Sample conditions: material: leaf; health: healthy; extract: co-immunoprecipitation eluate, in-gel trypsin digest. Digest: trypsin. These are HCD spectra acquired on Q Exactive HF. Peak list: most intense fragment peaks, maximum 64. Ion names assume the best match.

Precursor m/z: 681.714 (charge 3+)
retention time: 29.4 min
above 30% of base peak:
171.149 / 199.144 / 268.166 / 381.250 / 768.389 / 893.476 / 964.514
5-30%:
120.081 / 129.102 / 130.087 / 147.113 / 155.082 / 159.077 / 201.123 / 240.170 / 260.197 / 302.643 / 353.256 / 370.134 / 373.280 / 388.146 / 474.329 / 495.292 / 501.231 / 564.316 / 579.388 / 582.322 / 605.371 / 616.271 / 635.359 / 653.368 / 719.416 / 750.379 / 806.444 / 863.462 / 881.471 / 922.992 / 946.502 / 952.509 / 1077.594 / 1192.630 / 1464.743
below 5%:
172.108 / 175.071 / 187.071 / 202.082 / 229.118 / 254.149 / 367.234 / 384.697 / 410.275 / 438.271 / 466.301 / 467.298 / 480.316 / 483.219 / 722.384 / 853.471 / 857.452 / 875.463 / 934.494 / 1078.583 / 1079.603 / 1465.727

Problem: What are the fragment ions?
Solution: 129.10 = y1-H2O; 130.09 = y1-NH3; 147.11 = y1; 155.08 = int PG; 159.08 = int SA; 171.15 = a2; 175.07 = int SS; 187.07 = int AD; 199.14 = b2; 201.12 = int DL-CO; 202.08 = int SN; 229.12 = int DL; 254.15 = int VPG; 260.20 = y2; 268.17 = int PGL; 367.23 = int VPGL; 373.28 = y3; 381.25 = int PGLL; 438.27 = int PGLLG; 466.30 = b5; 474.33 = y4; 495.29 = int PGLLGG; 579.39 = b6; 605.37 = y5; 719.42 = y6; 806.44 = y7; 875.46 = y8-H2O; 893.48 = y8; 922.99 = y19^2; 946.50 = y9-H2O; 964.51 = y9; 1077.59 = y10; 1079.60 = b12; 1192.63 = y11; 1464.74 = y15

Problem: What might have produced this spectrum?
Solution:
- VVPGLLGGSADLASSNMTLLK	99%

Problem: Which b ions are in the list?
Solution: b2, b5, b6 and b12.

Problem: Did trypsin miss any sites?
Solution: It has none.

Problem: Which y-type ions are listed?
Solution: y1, y2, y3, y4, y5, y6, y7, y8, y9, y10, y11, y15 and y19.